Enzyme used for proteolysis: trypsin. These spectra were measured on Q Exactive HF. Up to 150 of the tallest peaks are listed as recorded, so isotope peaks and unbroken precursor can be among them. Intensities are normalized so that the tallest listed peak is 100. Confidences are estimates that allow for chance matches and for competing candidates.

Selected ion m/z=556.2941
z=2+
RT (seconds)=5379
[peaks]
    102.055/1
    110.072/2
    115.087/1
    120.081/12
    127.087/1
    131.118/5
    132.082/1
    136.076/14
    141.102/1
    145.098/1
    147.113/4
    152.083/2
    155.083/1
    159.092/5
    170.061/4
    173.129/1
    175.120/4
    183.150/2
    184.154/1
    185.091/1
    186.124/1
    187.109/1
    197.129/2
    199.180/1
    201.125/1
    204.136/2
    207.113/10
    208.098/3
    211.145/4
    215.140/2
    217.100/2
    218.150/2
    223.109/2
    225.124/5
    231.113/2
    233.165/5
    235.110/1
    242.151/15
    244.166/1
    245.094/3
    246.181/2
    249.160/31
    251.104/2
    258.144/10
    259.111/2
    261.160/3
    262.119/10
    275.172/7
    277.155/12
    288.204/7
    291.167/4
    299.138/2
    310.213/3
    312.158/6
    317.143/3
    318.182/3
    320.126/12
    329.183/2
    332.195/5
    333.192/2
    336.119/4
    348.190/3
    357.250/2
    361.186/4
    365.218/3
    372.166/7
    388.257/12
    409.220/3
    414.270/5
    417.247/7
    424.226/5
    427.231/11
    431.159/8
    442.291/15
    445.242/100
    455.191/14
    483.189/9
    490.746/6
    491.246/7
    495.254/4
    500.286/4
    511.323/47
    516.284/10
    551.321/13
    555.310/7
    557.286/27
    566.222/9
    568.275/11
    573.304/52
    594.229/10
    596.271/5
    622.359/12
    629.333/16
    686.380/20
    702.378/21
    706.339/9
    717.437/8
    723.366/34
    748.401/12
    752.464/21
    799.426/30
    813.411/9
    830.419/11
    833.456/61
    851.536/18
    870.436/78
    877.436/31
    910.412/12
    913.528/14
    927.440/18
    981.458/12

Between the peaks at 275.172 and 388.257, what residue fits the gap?
Between the peaks lies a gap of 113.085, matching leucine or isoleucine (L/I), for which the residue mass is 113.084.

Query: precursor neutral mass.
1110.574 Da, found by subtracting 1.00728 from the m/z and multiplying the difference by 2.

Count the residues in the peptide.
The peptide has 9 residues.

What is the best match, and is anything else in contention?
LQFGDYIQK
Confidence: 99%

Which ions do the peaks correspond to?
870.436	y7
723.366	y6
242.151	b2
136.076	immonium Y
551.321	y4
388.257	y3
120.081	immonium F
320.126	int(FGD)
258.144	y2-NH3
483.189	int(FGDY)
706.339	y6-NH3
275.172	y2
490.746	y8-H2O++
225.124	b2-NH3
147.113	y1
336.119	int(GDY)
Probably co-isolated: YIFIGAPGSGK (2+, m/z 555.30): y2 204.136, b2 277.155, y3 291.167, y4 348.190, b3 424.226, y5 445.242, y7 573.304, y9 833.456